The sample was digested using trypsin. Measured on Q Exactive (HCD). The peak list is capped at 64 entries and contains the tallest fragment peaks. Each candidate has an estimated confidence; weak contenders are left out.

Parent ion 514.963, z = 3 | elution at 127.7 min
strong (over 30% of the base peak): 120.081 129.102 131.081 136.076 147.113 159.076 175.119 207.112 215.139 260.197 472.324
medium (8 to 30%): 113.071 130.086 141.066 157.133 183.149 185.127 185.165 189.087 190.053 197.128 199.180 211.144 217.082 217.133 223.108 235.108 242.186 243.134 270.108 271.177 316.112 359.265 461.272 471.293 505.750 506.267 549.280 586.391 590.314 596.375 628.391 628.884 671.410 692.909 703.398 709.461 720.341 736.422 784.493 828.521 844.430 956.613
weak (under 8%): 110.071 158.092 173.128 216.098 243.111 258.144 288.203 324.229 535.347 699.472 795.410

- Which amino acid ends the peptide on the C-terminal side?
  The residue is lysine (K).

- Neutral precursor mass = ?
  With 1.00728 as the proton mass, (m/z − 1.00728) × 3 = 1541.867 Da.

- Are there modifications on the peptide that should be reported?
  No, none to report.

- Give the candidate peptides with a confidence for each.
  ASEGELKELNLVLK (firm, 99%)

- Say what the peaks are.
  129.10 is y1-H2O, 147.11 is y1, 131.08 is a2, 260.20 is y2, 159.08 is b2, 130.09 is y1-NH3, 628.39 is y11(2+), 736.42 is y13(2+), 828.52 is y7, 141.07 is b2-H2O, 692.91 is y12(2+), 270.11 is b3-H2O, 242.19 is y2-H2O, 956.61 is y8, 359.27 is y3, 316.11 is internal EGE, 586.39 is y5, 699.47 is y6, 535.35 is y9(2+)

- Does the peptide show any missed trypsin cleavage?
  missed=1; after K7.

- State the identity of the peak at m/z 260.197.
  The signal at m/z 260.197 is annotated y2: the last 2 residues (LK), charge 1+.

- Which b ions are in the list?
  b2.

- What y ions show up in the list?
  y1, y2, y3, y5, y6, y7, y8, y9, y11, y12 and y13.